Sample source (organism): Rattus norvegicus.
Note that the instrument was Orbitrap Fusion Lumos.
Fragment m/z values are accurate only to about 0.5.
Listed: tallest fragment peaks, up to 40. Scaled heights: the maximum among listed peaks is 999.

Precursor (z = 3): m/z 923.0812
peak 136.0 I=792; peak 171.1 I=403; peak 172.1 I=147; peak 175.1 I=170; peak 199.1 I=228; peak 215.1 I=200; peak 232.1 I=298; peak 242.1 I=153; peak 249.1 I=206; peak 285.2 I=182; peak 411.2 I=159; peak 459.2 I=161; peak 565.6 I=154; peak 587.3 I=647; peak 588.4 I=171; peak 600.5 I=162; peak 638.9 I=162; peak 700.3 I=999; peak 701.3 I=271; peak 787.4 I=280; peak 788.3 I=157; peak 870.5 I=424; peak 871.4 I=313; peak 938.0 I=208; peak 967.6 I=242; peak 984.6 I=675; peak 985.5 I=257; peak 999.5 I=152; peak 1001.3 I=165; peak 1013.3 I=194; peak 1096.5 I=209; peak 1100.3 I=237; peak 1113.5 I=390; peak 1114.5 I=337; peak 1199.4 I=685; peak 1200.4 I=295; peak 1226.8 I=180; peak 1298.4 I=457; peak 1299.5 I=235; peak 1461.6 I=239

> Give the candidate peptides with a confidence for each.
VVNDDCTHEADVY(ph)IENGIIQQVGR (good, 95%)

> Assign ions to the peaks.
700.3 → y_6+
1199.4 → b_11+
984.6 → y_9+
587.3 → y_5+
1298.4 → b_12+
870.5 → y_8+
171.1 → a_2+
1113.5 → y_10+
1114.5 → y_10+ M+1
232.1 → y_2+
1200.4 → b_11+ M+1
701.3 → y_6+ M+1
985.5 → y_9+ M+1
1299.5 → b_12+ M+1
199.1 → b_2+
1096.5 → y_10-NH3+
215.1 → y_2-NH3+
1013.3 → b_9+
1226.8 → y_11+
588.4 → y_5+ M+1
175.1 → y_1+
600.5 → b_11++
459.2 → y_4+
411.2 → b_4-NH3+